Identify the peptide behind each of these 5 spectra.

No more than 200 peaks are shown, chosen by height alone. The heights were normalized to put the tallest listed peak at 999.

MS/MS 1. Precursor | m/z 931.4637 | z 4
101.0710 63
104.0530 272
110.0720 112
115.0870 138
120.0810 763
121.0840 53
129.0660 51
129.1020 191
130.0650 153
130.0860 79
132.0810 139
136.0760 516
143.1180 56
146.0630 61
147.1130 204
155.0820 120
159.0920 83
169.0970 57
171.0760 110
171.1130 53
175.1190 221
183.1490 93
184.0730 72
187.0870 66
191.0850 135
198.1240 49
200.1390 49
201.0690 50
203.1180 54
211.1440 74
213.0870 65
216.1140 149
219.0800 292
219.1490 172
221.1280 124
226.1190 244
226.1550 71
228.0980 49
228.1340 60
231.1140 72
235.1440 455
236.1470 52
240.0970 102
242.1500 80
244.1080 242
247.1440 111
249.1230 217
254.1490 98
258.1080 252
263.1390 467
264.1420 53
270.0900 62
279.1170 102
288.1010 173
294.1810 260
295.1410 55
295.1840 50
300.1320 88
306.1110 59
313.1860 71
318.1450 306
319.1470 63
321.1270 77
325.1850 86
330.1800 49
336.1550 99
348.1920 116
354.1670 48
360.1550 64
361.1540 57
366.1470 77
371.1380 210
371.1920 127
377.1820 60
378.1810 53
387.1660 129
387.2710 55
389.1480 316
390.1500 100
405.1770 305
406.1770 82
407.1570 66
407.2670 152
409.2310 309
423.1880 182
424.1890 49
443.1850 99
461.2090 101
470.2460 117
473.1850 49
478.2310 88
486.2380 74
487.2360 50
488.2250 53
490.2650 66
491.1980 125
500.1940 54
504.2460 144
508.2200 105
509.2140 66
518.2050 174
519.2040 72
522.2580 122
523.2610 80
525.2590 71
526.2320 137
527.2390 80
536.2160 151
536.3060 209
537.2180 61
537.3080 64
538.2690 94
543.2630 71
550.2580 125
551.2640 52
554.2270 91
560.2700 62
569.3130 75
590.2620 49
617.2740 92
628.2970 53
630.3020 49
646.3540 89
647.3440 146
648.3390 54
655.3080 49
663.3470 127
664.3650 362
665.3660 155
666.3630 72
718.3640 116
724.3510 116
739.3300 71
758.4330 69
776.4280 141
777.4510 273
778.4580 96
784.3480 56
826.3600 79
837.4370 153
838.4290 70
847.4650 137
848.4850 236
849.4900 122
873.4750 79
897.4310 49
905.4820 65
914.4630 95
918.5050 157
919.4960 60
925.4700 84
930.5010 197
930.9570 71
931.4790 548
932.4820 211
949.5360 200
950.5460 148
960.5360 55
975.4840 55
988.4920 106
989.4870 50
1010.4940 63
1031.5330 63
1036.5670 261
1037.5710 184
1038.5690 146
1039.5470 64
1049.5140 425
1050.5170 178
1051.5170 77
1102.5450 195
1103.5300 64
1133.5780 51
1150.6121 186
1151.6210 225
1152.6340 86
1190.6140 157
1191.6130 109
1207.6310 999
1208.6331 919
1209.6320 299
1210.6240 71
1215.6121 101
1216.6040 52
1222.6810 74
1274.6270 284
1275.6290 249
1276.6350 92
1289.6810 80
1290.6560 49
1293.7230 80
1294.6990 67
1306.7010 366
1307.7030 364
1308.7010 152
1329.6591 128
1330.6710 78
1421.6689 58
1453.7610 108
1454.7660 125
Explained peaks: 175.1190: y1 | 409.2310: y3 | 538.2690: y4 | 724.3510: y5 | 837.4370: y6 | 1049.5140: y8 | 525.2590: y8^2+ | 1274.6270: y10 | 263.1390: b2 | 925.4700: b8 | 1222.6810: b11 | 1293.7230: b12 | 354.1670: y5-NH3^2+ | 235.1440: a2 | 930.9570: precursor^4+ | 226.1190: internal APG | 254.1490: internal PGV | 325.1850: internal APGV | 550.2580: internal PTDHV | 663.3470: internal PTDHVL | 101.0710: Imm-Q | 110.0720: Imm-H | 120.0810: Imm-F | 136.0760: Imm-Y | 159.0920: Imm-W | 121.0840: Imm-F iso1 | 236.1470: a2 iso1 | 264.1420: b2 iso1 | 551.2640: internal PTDHV iso1 | 1050.5170: y8 iso1 | 1051.5170: y8 iso2 | 1275.6290: y10 iso1 | 1276.6350: y10 iso2
Best candidate: YVIPTDHVLLAAPGVSATDESYFPQPDLWEPHR at M+2 [strong]

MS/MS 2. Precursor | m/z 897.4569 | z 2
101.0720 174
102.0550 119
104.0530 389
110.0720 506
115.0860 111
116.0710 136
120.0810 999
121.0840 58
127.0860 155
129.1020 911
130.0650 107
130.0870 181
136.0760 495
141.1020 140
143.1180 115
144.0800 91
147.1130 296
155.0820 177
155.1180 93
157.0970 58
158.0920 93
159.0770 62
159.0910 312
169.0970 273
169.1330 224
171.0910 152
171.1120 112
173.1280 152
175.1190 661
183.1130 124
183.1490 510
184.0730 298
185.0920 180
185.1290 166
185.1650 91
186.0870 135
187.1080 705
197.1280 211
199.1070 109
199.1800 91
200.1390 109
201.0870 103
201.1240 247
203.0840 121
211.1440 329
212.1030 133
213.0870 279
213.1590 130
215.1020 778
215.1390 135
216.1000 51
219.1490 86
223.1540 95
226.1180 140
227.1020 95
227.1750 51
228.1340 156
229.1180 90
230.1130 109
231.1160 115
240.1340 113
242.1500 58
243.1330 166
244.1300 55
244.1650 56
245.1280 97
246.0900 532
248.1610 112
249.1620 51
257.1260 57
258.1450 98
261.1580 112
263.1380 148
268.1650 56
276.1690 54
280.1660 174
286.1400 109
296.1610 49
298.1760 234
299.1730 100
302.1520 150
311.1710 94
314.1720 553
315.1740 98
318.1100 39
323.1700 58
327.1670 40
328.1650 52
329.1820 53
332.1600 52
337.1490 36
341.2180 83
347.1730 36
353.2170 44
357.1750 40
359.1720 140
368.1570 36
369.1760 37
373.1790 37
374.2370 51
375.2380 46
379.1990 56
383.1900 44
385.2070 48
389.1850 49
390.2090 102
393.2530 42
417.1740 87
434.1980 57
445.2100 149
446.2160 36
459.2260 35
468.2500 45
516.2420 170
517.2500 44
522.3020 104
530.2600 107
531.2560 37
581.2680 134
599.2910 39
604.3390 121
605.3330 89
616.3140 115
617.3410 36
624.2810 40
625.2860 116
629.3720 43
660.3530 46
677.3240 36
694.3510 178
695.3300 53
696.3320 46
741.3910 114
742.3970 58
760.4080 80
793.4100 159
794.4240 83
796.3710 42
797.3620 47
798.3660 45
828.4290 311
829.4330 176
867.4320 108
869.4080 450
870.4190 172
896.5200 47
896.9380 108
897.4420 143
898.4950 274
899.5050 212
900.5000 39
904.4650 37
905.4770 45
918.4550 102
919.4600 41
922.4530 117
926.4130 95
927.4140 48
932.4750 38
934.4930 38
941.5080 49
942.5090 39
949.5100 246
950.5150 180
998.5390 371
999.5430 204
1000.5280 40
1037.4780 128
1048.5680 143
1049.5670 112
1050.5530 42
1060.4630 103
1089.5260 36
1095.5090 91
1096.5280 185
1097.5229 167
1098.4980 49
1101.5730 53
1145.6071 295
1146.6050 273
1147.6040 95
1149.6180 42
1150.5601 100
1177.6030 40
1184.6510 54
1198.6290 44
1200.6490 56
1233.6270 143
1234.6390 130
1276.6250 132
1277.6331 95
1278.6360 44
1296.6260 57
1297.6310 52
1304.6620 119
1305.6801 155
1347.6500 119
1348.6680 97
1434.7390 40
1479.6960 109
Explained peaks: 175.1190: y1 | 276.1690: y2 | 390.2090: y3 | 604.3390: y5 | 741.3910: y6 | 828.4290: y7 | 941.5080: y8 | 998.5390: y9 | 1145.6071: y10 | 1276.6250: y11 | 215.1020: b2 | 314.1720: b3 | 445.2100: b4 | 516.2420: b5 | 158.0920: y1-NH3 | 373.1790: y3-NH3 | 296.1610: b3-H2O | 187.1080: a2 | 240.1340: internal GIS-H2O | 258.1450: internal GIS | 302.1520: internal VMA | 311.1710: internal TIN-H2O | 329.1820: internal TIN | 104.0530: Imm-M | 110.0720: Imm-H | 120.0810: Imm-F | 121.0840: Imm-F iso1 | 315.1740: b3 iso1 | 446.2160: b4 iso1 | 517.2500: b5 iso1 | 742.3970: y6 iso1 | 829.4330: y7 iso1 | 942.5090: y8 iso1 | 999.5430: y9 iso1 | 1146.6050: y10 iso1 | 1147.6040: y10 iso2 | 1277.6331: y11 iso1 | 1278.6360: y11 iso2
Best candidate: DVVMAMFGISHTINTR at M+2 [very strong]

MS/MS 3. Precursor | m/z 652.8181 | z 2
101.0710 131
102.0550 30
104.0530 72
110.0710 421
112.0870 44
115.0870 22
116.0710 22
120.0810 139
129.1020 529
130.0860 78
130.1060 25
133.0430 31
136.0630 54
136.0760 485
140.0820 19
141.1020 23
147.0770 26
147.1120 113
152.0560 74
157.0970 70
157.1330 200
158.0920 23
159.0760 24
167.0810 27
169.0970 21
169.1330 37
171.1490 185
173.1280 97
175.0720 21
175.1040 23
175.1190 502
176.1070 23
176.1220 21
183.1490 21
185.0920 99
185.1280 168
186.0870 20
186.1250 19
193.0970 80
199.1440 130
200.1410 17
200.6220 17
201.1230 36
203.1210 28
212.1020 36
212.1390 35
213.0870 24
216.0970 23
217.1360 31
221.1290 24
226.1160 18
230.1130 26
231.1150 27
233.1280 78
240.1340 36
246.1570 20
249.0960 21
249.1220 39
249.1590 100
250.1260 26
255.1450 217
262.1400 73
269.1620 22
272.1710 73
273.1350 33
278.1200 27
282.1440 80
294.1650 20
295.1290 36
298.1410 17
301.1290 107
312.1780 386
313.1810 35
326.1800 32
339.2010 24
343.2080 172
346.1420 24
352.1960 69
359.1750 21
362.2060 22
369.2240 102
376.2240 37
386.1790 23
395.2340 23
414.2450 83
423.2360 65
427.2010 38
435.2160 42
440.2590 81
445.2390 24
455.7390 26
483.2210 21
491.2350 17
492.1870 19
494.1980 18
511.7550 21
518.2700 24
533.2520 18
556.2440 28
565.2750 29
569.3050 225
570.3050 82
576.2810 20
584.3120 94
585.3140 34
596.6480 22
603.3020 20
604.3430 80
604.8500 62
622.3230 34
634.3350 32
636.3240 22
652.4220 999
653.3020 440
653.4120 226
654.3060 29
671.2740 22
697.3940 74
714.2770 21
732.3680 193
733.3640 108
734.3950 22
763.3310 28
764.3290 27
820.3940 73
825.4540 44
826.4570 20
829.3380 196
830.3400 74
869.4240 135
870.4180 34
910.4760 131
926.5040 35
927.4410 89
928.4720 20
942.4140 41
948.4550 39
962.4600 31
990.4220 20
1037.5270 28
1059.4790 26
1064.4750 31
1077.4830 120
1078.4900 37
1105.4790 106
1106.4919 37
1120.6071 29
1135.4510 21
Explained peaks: 175.1190: y1 | 427.2010: y3 | 556.2440: y4 | 671.2740: y5 | 829.3380: y7 | 942.4140: y8 | 1105.4790: y9 | 199.1440: b2 | 362.2060: b3 | 158.0920: y1-NH3 | 171.1490: a2 | 102.0550: Imm-E | 110.0710: Imm-H | 112.0870: Imm-R-NH3 | 136.0760: Imm-Y | 176.1220: y1 iso1 | 830.3400: y7 iso1 | 1106.4919: y9 iso1
Best candidate: VVYLSADEHDR at M+1 [very strong]

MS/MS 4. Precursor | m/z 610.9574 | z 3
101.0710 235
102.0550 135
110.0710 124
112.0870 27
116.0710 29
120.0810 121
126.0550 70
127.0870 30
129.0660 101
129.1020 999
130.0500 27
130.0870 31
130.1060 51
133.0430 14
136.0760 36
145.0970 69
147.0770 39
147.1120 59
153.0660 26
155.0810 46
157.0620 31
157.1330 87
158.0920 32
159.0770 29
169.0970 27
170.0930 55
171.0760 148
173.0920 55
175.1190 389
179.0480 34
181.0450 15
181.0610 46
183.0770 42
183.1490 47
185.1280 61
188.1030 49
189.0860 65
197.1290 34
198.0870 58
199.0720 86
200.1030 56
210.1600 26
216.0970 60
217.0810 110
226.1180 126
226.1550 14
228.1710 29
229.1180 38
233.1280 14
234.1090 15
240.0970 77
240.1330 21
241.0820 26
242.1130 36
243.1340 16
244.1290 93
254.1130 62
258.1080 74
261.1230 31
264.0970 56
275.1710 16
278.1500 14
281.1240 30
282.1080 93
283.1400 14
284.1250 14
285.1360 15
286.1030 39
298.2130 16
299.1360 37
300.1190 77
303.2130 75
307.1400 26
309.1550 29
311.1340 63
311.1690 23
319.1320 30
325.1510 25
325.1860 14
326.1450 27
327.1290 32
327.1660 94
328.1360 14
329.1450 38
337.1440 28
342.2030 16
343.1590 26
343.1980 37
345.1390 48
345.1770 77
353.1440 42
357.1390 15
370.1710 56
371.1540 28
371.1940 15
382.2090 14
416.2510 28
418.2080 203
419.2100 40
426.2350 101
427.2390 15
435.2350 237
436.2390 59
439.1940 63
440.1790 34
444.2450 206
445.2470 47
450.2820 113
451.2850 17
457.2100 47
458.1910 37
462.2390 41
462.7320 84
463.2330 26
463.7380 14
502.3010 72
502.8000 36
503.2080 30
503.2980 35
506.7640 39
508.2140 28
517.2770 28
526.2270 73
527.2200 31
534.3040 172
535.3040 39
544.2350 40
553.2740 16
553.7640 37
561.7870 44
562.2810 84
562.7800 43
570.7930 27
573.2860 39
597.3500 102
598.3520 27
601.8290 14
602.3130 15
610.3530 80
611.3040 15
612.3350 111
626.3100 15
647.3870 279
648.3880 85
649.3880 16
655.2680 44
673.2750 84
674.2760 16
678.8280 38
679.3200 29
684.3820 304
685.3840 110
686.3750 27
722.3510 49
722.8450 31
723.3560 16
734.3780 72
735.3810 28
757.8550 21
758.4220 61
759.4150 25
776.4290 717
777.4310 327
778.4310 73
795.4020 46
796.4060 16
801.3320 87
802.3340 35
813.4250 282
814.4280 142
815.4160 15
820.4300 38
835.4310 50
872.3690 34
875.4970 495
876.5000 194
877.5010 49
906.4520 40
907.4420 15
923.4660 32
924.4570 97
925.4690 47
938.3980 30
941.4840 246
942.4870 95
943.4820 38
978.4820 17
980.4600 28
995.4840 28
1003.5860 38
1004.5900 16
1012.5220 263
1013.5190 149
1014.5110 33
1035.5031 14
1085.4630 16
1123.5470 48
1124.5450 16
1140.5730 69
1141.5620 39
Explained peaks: 175.1190: y1 | 303.2130: y2 | 450.2820: y3 | 597.3500: y4 | 684.3820: y5 | 813.4250: y6 | 941.4840: y7 | 1012.5220: y8 | 506.7640: y8^2+ | 1140.5730: y9 | 570.7930: y9^2+ | 678.8280: y11^2+ | 722.3510: y12^2+ | 216.0970: b2 | 158.0920: y1-NH3 | 923.4660: y7-H2O | 924.4570: y7-NH3 | 462.2390: y7-H2O^2+ | 462.7320: y7-NH3^2+ | 1123.5470: y9-NH3 | 561.7870: y9-H2O^2+ | 562.2810: y9-NH3^2+ | 626.3100: y10-H2O^2+ | 198.0870: b2-H2O | 199.0720: b2-NH3 | 299.1360: b3-H2O | 300.1190: b3-NH3 | 370.1710: b4-H2O | 371.1540: b4-NH3 | 458.1910: b5-NH3 | 544.2350: b6-H2O | 673.2750: b7-H2O | 801.3320: b8-H2O | 872.3690: b9-H2O | 101.0710: a1 | 188.1030: a2 | 311.1340: internal EQA-H2O | 327.1290: internal SEQ-H2O | 329.1450: internal EQA | 345.1390: internal SEQ | 102.0550: Imm-E | 112.0870: Imm-R-NH3 | 120.0810: Imm-F | 451.2850: y3 iso1 | 463.2330: y7-NH3^2+ iso1 | 463.7380: y7-NH3^2+ iso2 | 562.7800: y9-NH3^2+ iso1 | 598.3520: y4 iso1 | 674.2760: b7-H2O iso1 | 685.3840: y5 iso1 | 802.3340: b8-H2O iso1 | 814.4280: y6 iso1 | 942.4870: y7 iso1 | 943.4820: y7 iso2 | 1013.5190: y8 iso1 | 1124.5450: y9-NH3 iso1
Best candidate: QSTASSEQAQESFFKR [very strong]

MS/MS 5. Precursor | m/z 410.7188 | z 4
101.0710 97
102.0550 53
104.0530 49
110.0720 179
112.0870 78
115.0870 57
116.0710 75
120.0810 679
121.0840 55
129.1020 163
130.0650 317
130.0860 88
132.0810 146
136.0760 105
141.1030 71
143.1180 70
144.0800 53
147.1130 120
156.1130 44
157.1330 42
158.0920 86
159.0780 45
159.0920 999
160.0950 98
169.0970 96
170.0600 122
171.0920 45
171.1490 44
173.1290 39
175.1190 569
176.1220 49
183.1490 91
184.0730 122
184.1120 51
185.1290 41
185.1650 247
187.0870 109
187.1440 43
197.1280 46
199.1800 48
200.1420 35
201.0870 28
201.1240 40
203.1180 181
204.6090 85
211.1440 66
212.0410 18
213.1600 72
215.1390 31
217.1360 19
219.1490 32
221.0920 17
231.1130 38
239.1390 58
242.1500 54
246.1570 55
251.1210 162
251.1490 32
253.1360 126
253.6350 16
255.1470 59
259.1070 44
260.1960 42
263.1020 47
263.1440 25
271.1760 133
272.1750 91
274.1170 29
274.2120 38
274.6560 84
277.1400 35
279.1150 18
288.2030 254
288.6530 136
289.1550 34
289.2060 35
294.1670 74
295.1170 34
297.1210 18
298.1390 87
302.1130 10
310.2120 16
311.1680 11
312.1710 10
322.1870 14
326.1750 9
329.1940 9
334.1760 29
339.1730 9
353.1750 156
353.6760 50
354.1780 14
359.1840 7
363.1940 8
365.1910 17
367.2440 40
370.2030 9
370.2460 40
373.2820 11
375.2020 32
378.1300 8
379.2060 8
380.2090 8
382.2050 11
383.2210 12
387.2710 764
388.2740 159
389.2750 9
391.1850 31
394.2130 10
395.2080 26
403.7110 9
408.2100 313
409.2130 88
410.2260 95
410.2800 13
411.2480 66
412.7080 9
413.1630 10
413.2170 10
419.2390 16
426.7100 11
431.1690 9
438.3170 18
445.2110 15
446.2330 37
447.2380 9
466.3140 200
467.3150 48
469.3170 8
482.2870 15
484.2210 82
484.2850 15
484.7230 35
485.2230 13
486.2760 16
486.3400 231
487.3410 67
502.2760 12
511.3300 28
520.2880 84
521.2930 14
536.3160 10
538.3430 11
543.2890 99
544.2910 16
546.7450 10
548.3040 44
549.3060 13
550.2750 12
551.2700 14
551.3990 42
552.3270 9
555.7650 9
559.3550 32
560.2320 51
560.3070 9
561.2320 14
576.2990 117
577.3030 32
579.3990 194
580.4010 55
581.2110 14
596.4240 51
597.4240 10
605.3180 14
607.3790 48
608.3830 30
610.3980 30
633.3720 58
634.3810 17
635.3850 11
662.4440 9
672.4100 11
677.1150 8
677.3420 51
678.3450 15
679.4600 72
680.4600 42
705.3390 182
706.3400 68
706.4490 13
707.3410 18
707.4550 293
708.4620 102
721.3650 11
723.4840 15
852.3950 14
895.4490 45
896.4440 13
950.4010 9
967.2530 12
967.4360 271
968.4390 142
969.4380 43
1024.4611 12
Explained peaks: 175.1190: y1 | 288.2030: y2 | 387.2710: y3 | 486.3400: y4 | 294.1670: b2 | 408.2100: b3 | 204.6090: b3^2+ | 253.1360: b4^2+ | 576.2990: b5 | 288.6530: b5^2+ | 705.3390: b6 | 353.1750: b6^2+ | 426.7100: b7^2+ | 967.4360: b8 | 484.2210: b8^2+ | 158.0920: y1-NH3 | 271.1760: y2-NH3 | 370.2460: y3-NH3 | 469.3170: y4-NH3 | 277.1400: b2-NH3 | 391.1850: b3-NH3 | 548.3040: a5 | 141.1030: internal PA-CO | 169.0970: internal PA | 185.1650: internal VI-CO | 201.0870: internal AE | 213.1600: internal VI | 263.1020: internal FD | 274.1170: internal DW-CO | 298.1390: internal PAE | 302.1130: internal DW | 445.2110: internal PAEF | 560.2320: internal PAEFD | 102.0550: Imm-E | 110.0720: Imm-H | 112.0870: Imm-R-NH3 | 120.0810: Imm-F | 159.0920: Imm-W | 121.0840: Imm-F iso1 | 160.0950: Imm-W iso1 | 176.1220: y1 iso1 | 253.6350: b4^2+ iso1 | 289.1550: b5^2+ iso1 | 289.2060: y2 iso1 | 353.6760: b6^2+ iso1 | 354.1780: b6^2+ iso2 | 388.2740: y3 iso1 | 389.2750: y3 iso2 | 409.2130: b3 iso1 | 484.7230: b8^2+ iso1 | 485.2230: b8^2+ iso2 | 487.3410: y4 iso1 | 549.3060: a5 iso1 | 561.2320: internal PAEFD iso1 | 577.3030: b5 iso1 | 706.3400: b6 iso1 | 707.3410: b6 iso2 | 968.4390: b8 iso1 | 969.4380: b8 iso2
Best candidate: RHNPAEFDWVVIR at M+1 [very strong]

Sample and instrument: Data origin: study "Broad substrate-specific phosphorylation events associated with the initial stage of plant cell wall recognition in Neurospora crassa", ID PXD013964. The sample derives from Neurospora crassa. Proteolytic enzyme: trypsin. The instrument in this experiment was Q Exactive.